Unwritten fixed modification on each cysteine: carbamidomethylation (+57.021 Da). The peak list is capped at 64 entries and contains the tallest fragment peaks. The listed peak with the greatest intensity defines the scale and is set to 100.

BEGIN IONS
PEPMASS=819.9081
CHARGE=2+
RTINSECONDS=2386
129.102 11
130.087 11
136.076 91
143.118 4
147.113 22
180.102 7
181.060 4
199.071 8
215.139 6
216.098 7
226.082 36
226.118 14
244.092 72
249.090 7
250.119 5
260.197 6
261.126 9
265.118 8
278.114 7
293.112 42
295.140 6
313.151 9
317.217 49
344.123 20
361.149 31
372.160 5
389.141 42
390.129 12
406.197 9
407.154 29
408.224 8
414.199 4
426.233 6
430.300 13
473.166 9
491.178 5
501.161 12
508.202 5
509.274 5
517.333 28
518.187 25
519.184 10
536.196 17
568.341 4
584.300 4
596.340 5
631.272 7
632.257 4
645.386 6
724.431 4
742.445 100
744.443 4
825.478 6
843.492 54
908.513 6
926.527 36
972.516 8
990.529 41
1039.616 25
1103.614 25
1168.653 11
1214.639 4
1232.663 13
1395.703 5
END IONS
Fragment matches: y1 +K at 147.11; y2 +L at 260.20; y3 +G at 317.22; y4 +I at 430.30; y5 +S at 517.33; y6 +Q at 645.39; y7 +P at 742.45; y8 +T at 843.49; y9 +M[Oxidation] at 990.53; y10 +I at 1103.61; y11 +E at 1232.66; y12 +Y at 1395.70; b2 +EN at 244.09; b3 +Y at 407.15; b4 +E at 536.20; y1-18 at 129.10; y1-17 at 130.09; y7-18 at 724.43; y8-18 at 825.48; y9-64 at 926.53; y9-18 at 972.52; y10-64 at 1039.62; y11-64 at 1168.65; y11-18 at 1214.64; b2-18 at 226.08; b3-18 at 389.14; b3-17 at 390.13; b4-18 at 518.19; b5-18 at 631.27; b5-17 at 632.26; a2 at 216.10; a4 at 508.20; int. PQ at 226.12; int. M[Oxidation]T at 249.09; int. NY-28 at 250.12; int. IM[Oxidation] at 261.13; int. YE-28 at 265.12; int. NY at 278.11; int. YE at 293.11; int. PQS-18 at 295.14; int. PQS at 313.15; int. YEI at 406.20; int. TPQS at 414.20; int. PQSI at 426.23; int. PQSIGL at 596.34; immonium Y at 136.08
Call: ENYEIM[Oxidation]TPQSIGLK
Estimated confidence: secure, 99%
Molecular formula: C71H115N17O25S
Theoretical neutral mass: 1637.7971 Da
Precursor mass error: +2.8 ppm
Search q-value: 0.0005
Precursor neutral mass: 1637.802 Da
Residues whose order the peaks leave open: E1-N2

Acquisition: The peptides come from proteins digested with trypsin. Peptides were fragmented with HCD and the spectra were recorded on Q Exactive.